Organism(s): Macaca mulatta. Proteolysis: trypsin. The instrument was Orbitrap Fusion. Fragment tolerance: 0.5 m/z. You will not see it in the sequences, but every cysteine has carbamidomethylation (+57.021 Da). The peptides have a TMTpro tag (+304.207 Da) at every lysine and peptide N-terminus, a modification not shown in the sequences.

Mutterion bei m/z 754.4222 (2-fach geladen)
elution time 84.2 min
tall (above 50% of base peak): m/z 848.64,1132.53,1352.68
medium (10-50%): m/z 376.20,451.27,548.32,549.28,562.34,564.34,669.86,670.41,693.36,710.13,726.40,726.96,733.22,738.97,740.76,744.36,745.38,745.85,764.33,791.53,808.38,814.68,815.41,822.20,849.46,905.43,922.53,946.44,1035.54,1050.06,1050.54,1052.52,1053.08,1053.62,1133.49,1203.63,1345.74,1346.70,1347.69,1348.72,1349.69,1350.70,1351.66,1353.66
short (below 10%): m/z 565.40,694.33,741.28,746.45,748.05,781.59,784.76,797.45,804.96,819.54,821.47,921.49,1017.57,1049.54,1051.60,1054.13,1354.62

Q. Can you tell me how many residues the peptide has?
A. The peptide is 11 residues long.

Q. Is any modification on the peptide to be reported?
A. Negative.

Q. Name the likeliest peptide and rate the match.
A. {"AWMAGTLQLGR": "secure, 99%"}

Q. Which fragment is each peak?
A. 744.36 y7 | 815.41 y8 +A | 946.44 y9 +M | 1132.53 y10 +W | 376.20 b1 +A | 562.34 b2 +W | 693.36 b3 +M | 764.33 b4 +A | 821.47 b5 +G | 922.53 b6 +T | 1035.54 b7 +L | 726.40 y7-H2O | 797.45 y8-H2O | 1017.57 b7-H2O | 745.38 precursor-H2O++ | 694.33 b3 iso1 | 1133.49 y10 iso1

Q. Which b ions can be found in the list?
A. b1, b2, b3, b4, b5, b6 and b7.